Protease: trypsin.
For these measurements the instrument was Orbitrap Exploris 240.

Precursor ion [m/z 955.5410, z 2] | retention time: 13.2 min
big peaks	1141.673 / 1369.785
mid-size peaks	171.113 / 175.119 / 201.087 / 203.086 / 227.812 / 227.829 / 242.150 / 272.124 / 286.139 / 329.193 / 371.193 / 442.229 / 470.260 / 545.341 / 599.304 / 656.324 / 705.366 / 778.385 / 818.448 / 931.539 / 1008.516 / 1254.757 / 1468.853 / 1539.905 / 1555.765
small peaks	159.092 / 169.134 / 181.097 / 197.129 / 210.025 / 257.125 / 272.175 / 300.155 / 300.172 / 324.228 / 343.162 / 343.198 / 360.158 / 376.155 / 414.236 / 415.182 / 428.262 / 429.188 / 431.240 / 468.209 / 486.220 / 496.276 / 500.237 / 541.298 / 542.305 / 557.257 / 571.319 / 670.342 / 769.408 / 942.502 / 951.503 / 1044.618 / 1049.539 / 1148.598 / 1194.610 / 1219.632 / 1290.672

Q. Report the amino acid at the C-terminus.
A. R, arginine.

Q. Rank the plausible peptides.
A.
- AVAEAVDLPIILYNVPGR - secure

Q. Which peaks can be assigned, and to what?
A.
- internal VP-28, 169.134
- b_2, 171.113
- y_1, 175.119
- internal VP, 197.129
- internal AE, 201.087
- b_3, 242.150
- internal AEA, 272.124
- internal AVD, 286.139
- internal VAE, 300.155
- internal LPI, 324.228
- y_3, 329.193
- a_4, 343.198
- b_4, 371.193
- a_5, 414.236
- internal EAVD, 415.182
- y_4, 428.262
- b_5, 442.229
- b_6, 541.298
- y_5, 542.305
- b_7, 656.324
- y_6, 705.366
- b_8, 769.408
- y_7, 818.448
- y_8, 931.539
- y_9, 1044.618
- y_10, 1141.673
- y_11, 1254.757
- y_12, 1369.785
- y_13, 1468.853

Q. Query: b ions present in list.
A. b2, b3, b4, b5, b6, b7 and b8.

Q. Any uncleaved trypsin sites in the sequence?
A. No site was missed.

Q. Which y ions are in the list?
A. y1, y3, y4, y5, y6, y7, y8, y9, y10, y11, y12 and y13.